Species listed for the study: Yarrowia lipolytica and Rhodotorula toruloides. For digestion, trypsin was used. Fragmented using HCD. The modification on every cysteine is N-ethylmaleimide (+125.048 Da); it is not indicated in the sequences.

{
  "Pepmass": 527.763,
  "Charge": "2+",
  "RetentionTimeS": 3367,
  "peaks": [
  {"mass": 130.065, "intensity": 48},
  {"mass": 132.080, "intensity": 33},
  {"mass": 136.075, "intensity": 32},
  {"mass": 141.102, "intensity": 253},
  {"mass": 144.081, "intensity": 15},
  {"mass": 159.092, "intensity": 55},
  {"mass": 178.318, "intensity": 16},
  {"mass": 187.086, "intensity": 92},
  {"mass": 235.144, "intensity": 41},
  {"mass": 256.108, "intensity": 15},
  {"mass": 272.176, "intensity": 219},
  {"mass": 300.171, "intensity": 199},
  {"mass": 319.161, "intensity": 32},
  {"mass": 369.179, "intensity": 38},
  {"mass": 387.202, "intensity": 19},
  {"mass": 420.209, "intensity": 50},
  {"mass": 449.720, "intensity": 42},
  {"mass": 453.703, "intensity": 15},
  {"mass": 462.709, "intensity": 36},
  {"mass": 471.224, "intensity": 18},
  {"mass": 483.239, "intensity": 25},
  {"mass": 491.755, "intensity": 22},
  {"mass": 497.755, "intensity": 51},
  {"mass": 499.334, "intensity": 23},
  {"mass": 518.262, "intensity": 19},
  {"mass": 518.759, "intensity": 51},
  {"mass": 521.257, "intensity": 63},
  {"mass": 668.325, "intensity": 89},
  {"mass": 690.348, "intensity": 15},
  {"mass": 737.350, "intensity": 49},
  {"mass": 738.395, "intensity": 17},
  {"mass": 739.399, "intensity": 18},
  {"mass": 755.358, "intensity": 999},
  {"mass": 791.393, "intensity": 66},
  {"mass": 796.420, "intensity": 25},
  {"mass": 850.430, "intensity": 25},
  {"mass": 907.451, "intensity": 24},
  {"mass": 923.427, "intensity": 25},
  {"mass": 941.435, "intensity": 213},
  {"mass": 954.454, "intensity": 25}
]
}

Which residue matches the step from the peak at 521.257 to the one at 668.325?
The separation is 147.068, consistent with phenylalanine (F) at residue mass 147.068.

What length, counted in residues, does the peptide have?
It has 9 residues.

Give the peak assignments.
319.161: y3, 420.209: y4, 521.257: y5, 668.325: y6, 755.358: y7, 941.435: y8, 471.224: y8++, 300.171: b2, 387.202: b3, 737.350: y7-H2O, 369.179: y7-H2O++, 923.427: y8-H2O, 462.709: y8-NH3++, 272.176: a2, 518.759: precursor-H2O++, 159.092: imm(W)

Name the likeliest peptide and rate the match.
LWSFTTGDK
Confidence: almost certain, 99%
Close rivals: none

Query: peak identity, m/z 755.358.
m/z 755.358 is labelled y7, which refers to the last 7 residues (SFTTGDK), charge 1+.

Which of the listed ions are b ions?
b2 and b3.

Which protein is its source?
FAD dependent oxidoreductase (AAT19DRAFT_10991, A0A2S9ZYL6, Rhodotorula toruloides), residues 409 to 417; it is shared, with other genes numbering 1.

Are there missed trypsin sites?
It has none.